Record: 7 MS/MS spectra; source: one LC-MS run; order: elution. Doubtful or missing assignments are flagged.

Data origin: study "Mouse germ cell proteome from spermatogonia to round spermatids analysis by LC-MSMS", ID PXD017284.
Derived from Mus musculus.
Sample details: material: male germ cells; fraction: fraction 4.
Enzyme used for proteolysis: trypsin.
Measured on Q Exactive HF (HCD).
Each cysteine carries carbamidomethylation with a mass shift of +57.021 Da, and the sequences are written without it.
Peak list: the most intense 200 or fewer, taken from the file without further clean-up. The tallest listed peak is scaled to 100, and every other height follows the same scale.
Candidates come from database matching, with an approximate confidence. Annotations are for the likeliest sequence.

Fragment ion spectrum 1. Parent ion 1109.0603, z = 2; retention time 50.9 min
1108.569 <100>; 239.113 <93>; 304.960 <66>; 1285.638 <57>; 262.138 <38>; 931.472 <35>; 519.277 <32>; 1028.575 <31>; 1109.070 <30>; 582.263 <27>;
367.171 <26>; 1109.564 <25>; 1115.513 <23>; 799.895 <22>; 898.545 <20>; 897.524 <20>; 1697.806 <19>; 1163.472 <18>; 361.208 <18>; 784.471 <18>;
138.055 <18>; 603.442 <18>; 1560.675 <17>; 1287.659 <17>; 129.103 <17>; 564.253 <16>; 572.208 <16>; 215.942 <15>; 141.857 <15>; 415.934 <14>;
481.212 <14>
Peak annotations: 262.138: y2+, 361.208: y3+, 519.277: y5+, 931.472: y10+, 1287.659: y13+, 239.113: b2+, 367.171: b3+, 481.212: b4+, 582.263: b5+, 1115.513: b9+, 1285.638: b11+, 799.895: b15++, 129.103: y1-H2O+, 564.253: b5-H2O+
Putative peptide: THQNTPLHWAVAAGNVSAVDK via the M+1 peak
Estimated probability: 0.99
Alternative assignments: none found

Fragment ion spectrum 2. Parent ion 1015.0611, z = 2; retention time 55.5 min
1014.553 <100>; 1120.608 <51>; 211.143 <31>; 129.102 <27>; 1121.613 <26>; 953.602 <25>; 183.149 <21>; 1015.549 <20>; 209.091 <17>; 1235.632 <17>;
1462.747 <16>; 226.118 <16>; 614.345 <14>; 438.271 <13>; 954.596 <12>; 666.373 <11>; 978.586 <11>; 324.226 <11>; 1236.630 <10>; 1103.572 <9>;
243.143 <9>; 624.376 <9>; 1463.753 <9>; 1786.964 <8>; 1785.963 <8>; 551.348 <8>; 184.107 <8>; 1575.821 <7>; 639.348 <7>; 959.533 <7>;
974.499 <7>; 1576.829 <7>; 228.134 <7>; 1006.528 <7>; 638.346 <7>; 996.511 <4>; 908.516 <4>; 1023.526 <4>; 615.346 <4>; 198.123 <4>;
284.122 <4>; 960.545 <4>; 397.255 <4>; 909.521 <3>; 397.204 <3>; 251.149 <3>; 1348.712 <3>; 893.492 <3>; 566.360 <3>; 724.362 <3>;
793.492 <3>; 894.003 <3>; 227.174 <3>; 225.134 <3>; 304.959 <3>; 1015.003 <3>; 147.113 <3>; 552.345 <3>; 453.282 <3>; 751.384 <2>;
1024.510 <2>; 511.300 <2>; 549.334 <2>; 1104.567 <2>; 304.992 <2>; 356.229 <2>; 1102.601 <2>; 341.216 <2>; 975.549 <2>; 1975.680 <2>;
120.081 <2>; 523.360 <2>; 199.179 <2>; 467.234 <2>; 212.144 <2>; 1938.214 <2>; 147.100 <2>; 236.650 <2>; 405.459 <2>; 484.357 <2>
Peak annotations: 147.113: y1+, 397.255: y3+, 511.300: y4+, 624.376: y5+, 1120.608: y10+, 1235.632: y11+, 1348.712: y12+, 1462.747: y13+, 1575.821: y14+, 1785.963: y16+, 893.492: y16++, 243.143: b2+, 453.282: b4+, 566.360: b5+, 793.492: b7+, 908.516: b8+, 638.346: b12++, 129.102: y1-H2O+, 1006.528: y9-NH3+, 1102.601: y10-H2O+, 1103.572: y10-NH3+, 225.134: b2-H2O+, 226.118: b2-NH3+, 549.334: b5-NH3+, 324.226: internal PII, 341.216: internal IIN, 438.271: internal PIIN, 551.348: internal PIINI, 909.521: b8+ 13C, 1104.567: y10-NH3+ 13C, 1121.613: y10+ 13C, 1236.630: y11+ 13C, 1463.753: y13+ 13C, 1576.829: y14+ 13C, 1786.964: y16+ 13C
Putative peptide: NKPIINIDPQAAELNHLK via the M+1 peak
Estimated probability: 0.99
Alternative assignments: none found

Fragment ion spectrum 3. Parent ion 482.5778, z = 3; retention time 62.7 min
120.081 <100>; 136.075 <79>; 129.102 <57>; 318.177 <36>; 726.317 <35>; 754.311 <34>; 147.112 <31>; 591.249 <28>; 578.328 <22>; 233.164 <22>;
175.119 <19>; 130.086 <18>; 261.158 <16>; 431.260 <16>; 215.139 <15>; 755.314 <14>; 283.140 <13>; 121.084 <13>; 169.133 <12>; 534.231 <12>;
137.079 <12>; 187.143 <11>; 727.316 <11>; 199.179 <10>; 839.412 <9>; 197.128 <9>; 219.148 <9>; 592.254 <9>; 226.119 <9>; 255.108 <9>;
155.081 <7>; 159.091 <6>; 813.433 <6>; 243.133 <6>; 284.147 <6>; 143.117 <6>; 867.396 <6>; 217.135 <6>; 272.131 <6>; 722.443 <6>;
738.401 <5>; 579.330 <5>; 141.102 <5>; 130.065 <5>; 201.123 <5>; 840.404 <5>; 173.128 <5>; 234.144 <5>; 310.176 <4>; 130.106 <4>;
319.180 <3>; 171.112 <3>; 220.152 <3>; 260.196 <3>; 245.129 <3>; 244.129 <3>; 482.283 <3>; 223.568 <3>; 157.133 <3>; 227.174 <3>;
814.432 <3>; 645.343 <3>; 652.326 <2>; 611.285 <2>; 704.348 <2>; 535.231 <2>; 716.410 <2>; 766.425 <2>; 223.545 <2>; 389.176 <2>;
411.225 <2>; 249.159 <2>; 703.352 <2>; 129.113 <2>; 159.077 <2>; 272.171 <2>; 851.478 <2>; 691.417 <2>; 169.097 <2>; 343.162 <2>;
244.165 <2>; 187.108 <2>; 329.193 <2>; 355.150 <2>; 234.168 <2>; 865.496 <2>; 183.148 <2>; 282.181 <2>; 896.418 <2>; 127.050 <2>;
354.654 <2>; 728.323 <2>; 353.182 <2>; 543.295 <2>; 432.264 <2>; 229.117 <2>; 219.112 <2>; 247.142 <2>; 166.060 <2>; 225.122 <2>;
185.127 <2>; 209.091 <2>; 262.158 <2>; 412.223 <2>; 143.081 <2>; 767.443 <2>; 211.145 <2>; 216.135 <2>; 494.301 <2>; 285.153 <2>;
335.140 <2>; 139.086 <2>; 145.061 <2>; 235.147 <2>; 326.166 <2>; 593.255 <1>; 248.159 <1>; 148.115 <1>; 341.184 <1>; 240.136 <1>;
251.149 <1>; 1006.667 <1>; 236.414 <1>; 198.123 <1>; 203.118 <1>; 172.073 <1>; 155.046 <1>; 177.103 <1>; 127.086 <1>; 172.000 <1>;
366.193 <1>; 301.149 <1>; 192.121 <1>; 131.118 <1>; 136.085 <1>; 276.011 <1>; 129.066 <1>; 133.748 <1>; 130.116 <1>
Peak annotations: 147.112: y1+, 261.158: y2+, 318.177: y3+, 431.260: y4+, 216.135: y4++, 578.328: y5+, 691.417: y6+, 272.131: b2+, 534.231: b4+, 591.249: b5+, 754.311: b6+, 867.396: b7+, 129.102: y1-H2O+, 130.086: y1-NH3+, 244.129: y2-NH3+, 301.149: y3-NH3+, 255.108: b2-NH3+, 726.317: a6+, 143.117: internal IG-CO, 171.112: internal IG, 172.073: internal GN, 285.153: internal IGN, 120.081: imm. F, 129.113: imm. R, 136.075: imm. Y, 121.084: imm. F 13C, 137.079: imm. Y 13C, 148.115: y1+ 13C, 319.180: y3+ 13C, 432.264: y4+ 13C, 535.231: b4+ 13C, 579.330: y5+ 13C, 592.254: b5+ 13C, 593.255: b5+ 13C2, 727.316: a6+ 13C, 728.323: a6+ 13C2, 755.314: b6+ 13C
Putative peptide: DRFDGYIFIGNK via the M+1 peak
Estimated probability: 0.99
Alternative assignments: none found

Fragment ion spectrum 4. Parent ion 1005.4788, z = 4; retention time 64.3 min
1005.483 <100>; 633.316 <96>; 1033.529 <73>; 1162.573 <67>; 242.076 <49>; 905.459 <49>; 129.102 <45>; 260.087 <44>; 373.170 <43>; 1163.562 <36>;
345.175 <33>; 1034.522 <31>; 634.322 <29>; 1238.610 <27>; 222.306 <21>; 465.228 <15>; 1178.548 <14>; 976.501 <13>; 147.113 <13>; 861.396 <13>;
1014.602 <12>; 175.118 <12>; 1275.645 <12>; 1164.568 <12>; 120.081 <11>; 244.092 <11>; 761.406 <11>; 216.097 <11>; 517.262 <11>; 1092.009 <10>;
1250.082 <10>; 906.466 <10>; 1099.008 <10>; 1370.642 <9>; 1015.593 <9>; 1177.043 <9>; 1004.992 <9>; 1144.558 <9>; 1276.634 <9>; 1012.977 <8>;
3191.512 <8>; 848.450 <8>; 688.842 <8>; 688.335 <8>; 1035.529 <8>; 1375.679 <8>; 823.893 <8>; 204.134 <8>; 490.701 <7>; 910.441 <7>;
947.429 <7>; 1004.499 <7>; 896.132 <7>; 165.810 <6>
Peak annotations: 147.113: y1+, 204.134: y2+, 465.228: y5+, 633.316: y7+, 761.406: y8+, 848.450: y9+, 905.459: y10+, 976.501: y11+, 1033.529: y12+, 517.262: y12++, 345.175: y12+++, 1162.573: y13+, 1275.645: y14+, 823.893: y17++, 1012.977: y21++, 1092.009: y23++, 260.087: b3+, 373.170: b4+, 1238.610: b12+, 1375.679: b13+, 688.335: b13++, 861.396: b16++, 1099.008: b21++, 1250.082: b24++, 129.102: y1-H2O+, 1144.558: y13-H2O+, 242.076: b3-H2O+, 1177.043: b23-H2O++, 216.097: internal TN, 244.092: internal NE, 120.081: imm. F, 634.322: y7+ 13C, 688.842: b13++ 13C, 906.466: y10+ 13C
Putative peptide: DSGLLGYQHGPIHMTNLGTGFSSQNEIEGAGSKPASSSGK via the M+2 peak
Estimated probability: 0.99
Alternative assignments: none found

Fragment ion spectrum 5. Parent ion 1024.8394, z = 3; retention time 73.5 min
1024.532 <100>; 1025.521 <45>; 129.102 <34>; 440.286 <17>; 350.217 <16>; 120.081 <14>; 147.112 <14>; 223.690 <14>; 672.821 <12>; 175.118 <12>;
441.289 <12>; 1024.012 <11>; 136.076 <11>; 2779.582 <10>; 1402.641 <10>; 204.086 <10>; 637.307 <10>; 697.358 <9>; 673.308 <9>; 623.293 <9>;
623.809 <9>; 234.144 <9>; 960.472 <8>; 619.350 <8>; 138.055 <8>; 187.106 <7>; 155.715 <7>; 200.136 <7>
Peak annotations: 147.112: y1+, 234.144: y2+, 697.358: y7+, 1402.641: y14+, 350.217: b3+, 637.307: b12++, 672.821: b13++, 129.102: y1-H2O+, 120.081: imm. F
Putative peptide: IVHFSVGHDGSHALLVAEDGSVFFTGSASK via the M+1 peak
Estimated probability: 0.60
Alternative assignments: none found

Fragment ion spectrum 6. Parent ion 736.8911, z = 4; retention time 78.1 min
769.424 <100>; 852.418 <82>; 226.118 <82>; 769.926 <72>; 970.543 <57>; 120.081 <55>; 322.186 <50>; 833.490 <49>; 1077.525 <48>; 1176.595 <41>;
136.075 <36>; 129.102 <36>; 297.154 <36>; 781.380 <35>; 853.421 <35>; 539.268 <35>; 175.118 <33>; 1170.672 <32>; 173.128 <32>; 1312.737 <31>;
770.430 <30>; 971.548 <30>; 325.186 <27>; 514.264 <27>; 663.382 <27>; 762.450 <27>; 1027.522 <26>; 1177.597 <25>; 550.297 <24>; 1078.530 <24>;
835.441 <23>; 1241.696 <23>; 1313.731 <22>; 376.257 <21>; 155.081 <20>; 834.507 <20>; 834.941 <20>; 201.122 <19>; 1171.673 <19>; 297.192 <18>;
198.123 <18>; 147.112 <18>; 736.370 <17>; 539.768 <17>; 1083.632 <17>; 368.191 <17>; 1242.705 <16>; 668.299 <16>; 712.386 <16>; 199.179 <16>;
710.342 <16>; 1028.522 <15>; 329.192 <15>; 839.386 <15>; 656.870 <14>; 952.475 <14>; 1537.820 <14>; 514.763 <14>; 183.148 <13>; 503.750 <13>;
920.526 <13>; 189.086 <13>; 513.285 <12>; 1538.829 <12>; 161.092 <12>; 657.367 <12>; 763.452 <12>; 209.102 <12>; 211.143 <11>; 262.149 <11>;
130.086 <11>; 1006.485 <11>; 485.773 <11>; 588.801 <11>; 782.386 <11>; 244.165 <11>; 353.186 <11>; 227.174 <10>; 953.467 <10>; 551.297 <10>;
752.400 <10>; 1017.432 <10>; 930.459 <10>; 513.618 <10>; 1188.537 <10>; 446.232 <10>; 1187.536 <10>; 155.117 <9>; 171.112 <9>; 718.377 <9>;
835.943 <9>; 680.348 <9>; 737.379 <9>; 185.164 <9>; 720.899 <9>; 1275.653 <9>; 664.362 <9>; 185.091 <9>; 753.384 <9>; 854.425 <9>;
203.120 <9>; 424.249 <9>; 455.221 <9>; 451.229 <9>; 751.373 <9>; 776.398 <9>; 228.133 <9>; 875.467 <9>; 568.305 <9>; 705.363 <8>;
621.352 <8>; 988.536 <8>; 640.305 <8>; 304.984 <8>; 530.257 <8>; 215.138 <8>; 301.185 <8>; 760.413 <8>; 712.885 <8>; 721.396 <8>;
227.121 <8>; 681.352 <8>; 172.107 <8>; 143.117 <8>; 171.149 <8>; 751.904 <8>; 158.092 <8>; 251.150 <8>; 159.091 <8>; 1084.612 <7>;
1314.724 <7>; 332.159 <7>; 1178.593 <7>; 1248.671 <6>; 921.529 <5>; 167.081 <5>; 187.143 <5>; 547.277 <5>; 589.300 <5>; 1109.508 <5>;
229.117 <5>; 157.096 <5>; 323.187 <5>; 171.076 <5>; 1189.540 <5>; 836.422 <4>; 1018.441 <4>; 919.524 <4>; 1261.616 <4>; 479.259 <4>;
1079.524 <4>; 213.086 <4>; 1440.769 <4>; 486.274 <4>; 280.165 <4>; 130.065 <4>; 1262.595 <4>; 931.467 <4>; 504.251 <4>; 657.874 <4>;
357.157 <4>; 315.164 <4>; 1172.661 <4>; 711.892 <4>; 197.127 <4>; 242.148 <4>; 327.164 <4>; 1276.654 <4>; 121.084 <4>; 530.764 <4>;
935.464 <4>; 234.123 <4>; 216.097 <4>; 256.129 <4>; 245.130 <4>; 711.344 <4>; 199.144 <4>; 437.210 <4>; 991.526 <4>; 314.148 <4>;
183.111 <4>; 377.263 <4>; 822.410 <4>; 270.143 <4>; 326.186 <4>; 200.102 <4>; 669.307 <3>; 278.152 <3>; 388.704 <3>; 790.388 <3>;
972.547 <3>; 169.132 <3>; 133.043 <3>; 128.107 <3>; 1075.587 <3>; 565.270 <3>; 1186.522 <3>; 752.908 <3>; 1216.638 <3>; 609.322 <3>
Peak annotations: 175.118: y1+, 322.186: y2+, 451.229: y3+, 226.118: y3++, 550.297: y4+, 663.382: y5+, 762.450: y6+, 833.490: y7+, 970.543: y8+, 485.773: y8++, 1083.632: y9+, 1241.696: y11+, 621.352: y11++, 1312.737: y12+, 656.870: y12++, 720.899: y13++, 769.424: y14++, 513.285: y14+++, 834.941: y15++, 189.086: b2+, 668.299: b6+, 781.380: b7+, 852.418: b8+, 1006.485: b10+, 503.750: b10++, 1077.525: b11+, 539.268: b11++, 1176.595: b12+, 588.801: b12++, 1275.653: b13+, 158.092: y1-NH3+, 711.892: y13-H2O++, 712.386: y13-NH3++, 760.413: y14-H2O++, 875.467: y16-H2O++, 171.076: b2-H2O+, 270.143: b3-H2O+, 530.257: b11-H2O++, 161.092: a2+, 640.305: a6+, 753.384: a7+, 143.117: internal AV-CO, 155.081: internal PG, 171.112: internal AV, 171.149: internal VV-CO, 172.107: internal QA-CO, 173.128: internal SL-CO, 183.111: internal SL-H2O, 199.144: internal VV, 200.102: internal QA, 201.122: internal SL, 209.102: internal HA, 228.133: internal GAV, 229.117: internal VE, 251.150: internal HL, 297.154: internal PQA, 325.186: internal PGAV, 357.157: internal MPQ, 368.191: internal PQAA, 455.221: internal PQAAS, 568.305: internal PQAASL, 120.081: imm. F, 121.084: imm. F 13C, 323.187: y2+ 13C, 326.186: internal PGAV 13C, 486.274: y8++ 13C, 504.251: b10++ 13C, 513.618: y14+++ 13C, 539.768: b11++ 13C, 551.297: y4+ 13C, 589.300: b12++ 13C, 657.367: y12++ 13C, 657.874: y12++ 13C2, 669.307: b6+ 13C, 712.885: y13-NH3++ 13C, 721.396: y13++ 13C, 763.452: y6+ 13C, 769.926: y14++ 13C, 770.430: y14++ 13C2, 782.386: b7+ 13C, 835.441: y15++ 13C, 835.943: y15++ 13C2, 853.421: b8+ 13C, 854.425: b8+ 13C2, 971.548: y8+ 13C, 972.547: y8+ 13C2, 1078.530: b11+ 13C, 1177.597: b12+ 13C, 1178.593: b12+ 13C2, 1242.705: y11+ 13C, 1276.654: b13+ 13C, 1313.731: y12+ 13C, 1314.724: y12+ 13C2
Putative peptide: TSVDQHLAPGAVVMPQAASLHAVIVEFR via the M+1 peak
Estimated probability: 0.99
Alternative assignments: none found

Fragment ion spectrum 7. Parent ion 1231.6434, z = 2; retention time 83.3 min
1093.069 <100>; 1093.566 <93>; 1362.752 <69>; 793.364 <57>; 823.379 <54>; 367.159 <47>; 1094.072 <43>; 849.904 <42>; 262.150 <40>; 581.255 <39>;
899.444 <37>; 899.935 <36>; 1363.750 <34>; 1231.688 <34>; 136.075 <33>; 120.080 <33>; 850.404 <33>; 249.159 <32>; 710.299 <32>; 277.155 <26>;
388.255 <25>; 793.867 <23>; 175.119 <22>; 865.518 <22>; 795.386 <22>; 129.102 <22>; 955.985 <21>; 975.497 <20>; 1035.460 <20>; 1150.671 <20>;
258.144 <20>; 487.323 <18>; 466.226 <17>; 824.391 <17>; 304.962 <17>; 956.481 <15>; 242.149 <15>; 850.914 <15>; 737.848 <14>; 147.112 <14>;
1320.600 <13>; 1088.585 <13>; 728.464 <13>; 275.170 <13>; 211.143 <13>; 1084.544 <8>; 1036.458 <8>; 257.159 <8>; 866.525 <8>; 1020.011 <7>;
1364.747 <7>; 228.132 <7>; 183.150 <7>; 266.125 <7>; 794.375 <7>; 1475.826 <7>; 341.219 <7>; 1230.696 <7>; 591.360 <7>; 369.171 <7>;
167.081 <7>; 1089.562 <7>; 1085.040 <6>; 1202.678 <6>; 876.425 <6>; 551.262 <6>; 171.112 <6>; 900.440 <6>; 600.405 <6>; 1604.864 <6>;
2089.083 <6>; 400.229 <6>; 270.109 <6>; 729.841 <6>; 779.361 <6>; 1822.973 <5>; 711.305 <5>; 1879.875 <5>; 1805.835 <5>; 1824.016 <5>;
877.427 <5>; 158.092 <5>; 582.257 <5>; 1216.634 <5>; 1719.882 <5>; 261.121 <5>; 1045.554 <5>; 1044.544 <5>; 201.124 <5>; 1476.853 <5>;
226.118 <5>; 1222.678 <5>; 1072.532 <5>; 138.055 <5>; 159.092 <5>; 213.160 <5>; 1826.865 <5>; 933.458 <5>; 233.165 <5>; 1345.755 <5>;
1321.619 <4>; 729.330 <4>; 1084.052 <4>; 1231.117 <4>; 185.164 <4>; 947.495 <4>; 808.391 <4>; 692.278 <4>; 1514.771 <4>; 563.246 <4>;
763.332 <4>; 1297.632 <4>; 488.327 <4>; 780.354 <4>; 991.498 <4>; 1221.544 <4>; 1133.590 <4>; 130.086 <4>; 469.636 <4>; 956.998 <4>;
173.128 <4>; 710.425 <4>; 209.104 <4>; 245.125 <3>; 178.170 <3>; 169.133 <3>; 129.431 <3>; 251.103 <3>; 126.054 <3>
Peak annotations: 147.112: y1+, 275.170: y2+, 388.255: y3+, 487.323: y4+, 600.405: y5+, 728.464: y6+, 865.518: y7+, 1150.671: y9+, 1362.752: y11+, 1475.826: y12+, 1604.864: y13+, 1719.882: y14+, 1044.544: y18++, 1093.069: y19++, 277.155: b2+, 129.102: y1-H2O+, 130.086: y1-NH3+, 257.159: y2-H2O+, 258.144: y2-NH3+, 1084.052: y19-H2O++, 1084.544: y19-NH3++, 249.159: a2+, 270.109: internal PGD, 341.219: internal QLV, 367.159: internal PPGD, 466.226: internal PPGDV, 581.255: internal PPGDVD, 136.075: imm. Y, 159.092: imm. W, 488.327: y4+ 13C, 582.257: internal PPGDVD 13C, 866.525: y7+ 13C, 1085.040: y19-NH3++ 13C, 1093.566: y19++ 13C, 1094.072: y19++ 13C2, 1363.750: y11+ 13C, 1364.747: y11+ 13C2
Putative peptide: LYPPGDVDEIPDWVHQLVIQK via the M+1 peak
Estimated probability: 0.99
Alternative assignments: none found